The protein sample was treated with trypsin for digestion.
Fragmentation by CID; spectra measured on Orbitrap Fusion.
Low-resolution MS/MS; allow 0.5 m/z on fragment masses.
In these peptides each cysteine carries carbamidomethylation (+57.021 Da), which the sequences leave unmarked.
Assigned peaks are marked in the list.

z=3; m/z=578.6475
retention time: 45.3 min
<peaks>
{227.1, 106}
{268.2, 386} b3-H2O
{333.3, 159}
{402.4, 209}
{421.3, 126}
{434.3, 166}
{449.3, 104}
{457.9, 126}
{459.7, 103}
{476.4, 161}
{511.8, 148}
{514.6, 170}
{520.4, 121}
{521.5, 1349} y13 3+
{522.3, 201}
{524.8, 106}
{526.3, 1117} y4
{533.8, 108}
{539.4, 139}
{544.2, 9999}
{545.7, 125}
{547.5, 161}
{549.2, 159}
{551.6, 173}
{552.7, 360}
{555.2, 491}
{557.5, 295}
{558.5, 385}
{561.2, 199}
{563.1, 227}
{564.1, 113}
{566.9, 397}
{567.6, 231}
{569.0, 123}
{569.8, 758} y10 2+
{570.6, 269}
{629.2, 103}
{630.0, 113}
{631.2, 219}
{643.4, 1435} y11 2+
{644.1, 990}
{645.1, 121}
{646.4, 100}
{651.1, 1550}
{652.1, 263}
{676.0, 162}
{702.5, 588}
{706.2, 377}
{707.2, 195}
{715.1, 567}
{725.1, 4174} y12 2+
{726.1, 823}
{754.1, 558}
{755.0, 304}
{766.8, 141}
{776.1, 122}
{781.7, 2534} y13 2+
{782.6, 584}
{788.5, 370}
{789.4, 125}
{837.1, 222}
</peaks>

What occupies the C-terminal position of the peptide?
K, lysine.

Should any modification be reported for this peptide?
Nope.

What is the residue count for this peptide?
15 residues in total.

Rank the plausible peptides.
ATIYFSSPLMPHNKK (confidence 99%)

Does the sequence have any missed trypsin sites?
Yes; the enzyme missed 1, after K14.

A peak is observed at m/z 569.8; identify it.
It is y10 2+ at m/z 569.8: the last 10 residues (SSPLMPHNKK), charge 2+.

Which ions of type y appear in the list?
y4, y10, y11, y12 and y13.